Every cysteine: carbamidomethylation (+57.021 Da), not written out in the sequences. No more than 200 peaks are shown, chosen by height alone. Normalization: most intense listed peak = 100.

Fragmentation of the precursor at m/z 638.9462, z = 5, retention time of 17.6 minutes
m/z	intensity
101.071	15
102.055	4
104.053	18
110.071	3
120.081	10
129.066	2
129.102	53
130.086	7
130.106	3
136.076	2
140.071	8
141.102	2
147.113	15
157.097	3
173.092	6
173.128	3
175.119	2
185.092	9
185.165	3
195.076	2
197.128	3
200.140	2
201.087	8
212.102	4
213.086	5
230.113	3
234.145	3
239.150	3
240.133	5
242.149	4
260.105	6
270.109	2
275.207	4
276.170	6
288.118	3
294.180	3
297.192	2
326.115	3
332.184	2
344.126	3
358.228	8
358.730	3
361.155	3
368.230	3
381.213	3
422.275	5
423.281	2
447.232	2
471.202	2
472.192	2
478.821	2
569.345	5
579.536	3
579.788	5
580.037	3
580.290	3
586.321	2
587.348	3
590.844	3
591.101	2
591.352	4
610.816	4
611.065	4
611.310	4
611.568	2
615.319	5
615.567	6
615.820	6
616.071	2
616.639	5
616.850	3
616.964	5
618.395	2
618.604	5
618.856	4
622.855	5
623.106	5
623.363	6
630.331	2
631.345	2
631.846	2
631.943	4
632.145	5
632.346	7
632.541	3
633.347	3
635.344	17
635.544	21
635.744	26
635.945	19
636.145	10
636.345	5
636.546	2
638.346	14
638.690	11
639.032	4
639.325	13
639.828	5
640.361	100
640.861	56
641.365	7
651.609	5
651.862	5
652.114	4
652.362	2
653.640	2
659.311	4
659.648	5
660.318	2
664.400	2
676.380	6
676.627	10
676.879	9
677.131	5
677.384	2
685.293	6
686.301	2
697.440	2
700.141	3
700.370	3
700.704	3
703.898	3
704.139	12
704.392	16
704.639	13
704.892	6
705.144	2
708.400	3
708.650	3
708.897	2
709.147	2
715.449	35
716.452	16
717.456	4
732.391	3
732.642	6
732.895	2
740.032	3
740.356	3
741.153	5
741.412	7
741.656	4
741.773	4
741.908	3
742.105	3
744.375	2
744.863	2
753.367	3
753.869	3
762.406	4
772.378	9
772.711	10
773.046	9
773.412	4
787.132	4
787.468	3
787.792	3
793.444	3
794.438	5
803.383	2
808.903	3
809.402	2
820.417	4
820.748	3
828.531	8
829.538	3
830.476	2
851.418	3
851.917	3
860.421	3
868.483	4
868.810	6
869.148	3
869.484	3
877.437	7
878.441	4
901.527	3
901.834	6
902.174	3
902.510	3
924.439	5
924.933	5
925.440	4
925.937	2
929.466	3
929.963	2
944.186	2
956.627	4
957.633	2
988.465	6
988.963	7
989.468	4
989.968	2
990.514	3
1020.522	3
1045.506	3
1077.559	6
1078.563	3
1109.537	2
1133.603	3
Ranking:
1. QTMQVDEHARPQTTLEQLQKLPPVFKK | 90%
Modifications: none
Elemental formula: C141H232N40O42S
Cleavages seen: 11 of 26
Precursor neutral mass: 3189.695 Da
Annotation: 101.071 a1; 102.055 E immonium; 104.053 M immonium; 110.071 H immonium; 120.081 F immonium; 129.102 y1-H2O; 130.086 y1-NH3; 130.106 y1-H2O iso1; 147.113 y1; 212.102 b2-H2O; 213.086 b2-NH3; 230.113 b2; 275.207 y2; 294.180 int PPV; 344.126 b3-NH3; 358.228 y6^2+; 358.730 y6^2+ iso1; 361.155 b3; 422.275 y3; 423.281 y3 iso1; 471.202 b4-H2O; 478.821 y8^2+; 569.345 int PPVFK; 618.395 y5; 635.344 prec-H2O^5+; 635.544 prec-NH3^5+; 635.744 prec-NH3^5+ iso1; 635.945 prec-NH3^5+ iso2; 636.145 prec-NH3^5+ iso3; 685.293 b6-H2O; 686.301 b6-H2O iso1; 715.449 y6; 716.452 y6 iso1; 717.456 y6 iso2; 787.132 y20^3+; 787.468 y20^3+ iso1; 828.531 y7; 829.538 y7 iso1; 868.483 y22^3+; 868.810 y22^3+ iso1; 869.148 y22^3+ iso2; 869.484 y22^3+ iso3; 924.439 b16-H2O^2+; 924.933 b16-H2O^2+ iso1; 925.440 b16-H2O^2+ iso2; 925.937 b16-H2O^2+ iso3; 944.186 y24^3+; 956.627 y8; 957.633 y8 iso1; 988.465 b17-H2O^2+; 988.963 b17-H2O^2+ iso1; 989.468 b17-H2O^2+ iso2; 989.968 b17-H2O^2+ iso3; 1045.506 b18-NH3^2+; 1109.537 b19-NH3^2+

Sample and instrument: The specimen is from Homo sapiens. Digested with trypsin. MS2 fragmentation method: HCD.